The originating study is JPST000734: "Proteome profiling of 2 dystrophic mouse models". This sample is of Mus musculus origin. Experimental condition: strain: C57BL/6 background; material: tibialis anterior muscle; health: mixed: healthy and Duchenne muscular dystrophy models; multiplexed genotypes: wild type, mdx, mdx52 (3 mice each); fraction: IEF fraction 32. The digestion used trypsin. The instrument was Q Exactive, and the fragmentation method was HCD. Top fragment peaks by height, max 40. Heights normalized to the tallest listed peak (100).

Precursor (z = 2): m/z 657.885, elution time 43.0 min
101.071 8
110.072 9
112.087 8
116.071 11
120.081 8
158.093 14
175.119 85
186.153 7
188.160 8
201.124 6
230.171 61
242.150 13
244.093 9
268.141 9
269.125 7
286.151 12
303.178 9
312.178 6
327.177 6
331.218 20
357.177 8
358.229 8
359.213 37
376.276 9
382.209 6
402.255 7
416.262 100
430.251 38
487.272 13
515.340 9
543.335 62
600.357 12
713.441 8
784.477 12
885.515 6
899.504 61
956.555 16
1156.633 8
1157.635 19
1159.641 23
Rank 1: [TMT6plex]-QELLADIQR
Chance of being right: 99%
Intensity explained: 56%
Order taken from the database: none
Peak labels: y3 at 416.262; y1 at 175.119; tag ion at 230.171; b6 at 899.504; y1-NH3 at 158.093; int. IQ at 242.150; b2 at 487.272; y2-NH3 at 286.151; b3 at 600.357; b5 at 784.477; y2 at 303.178; b1 at 358.229; int. DIQ at 357.177; R-NH3 immonium at 112.087; b4 at 713.441; Q immonium at 101.071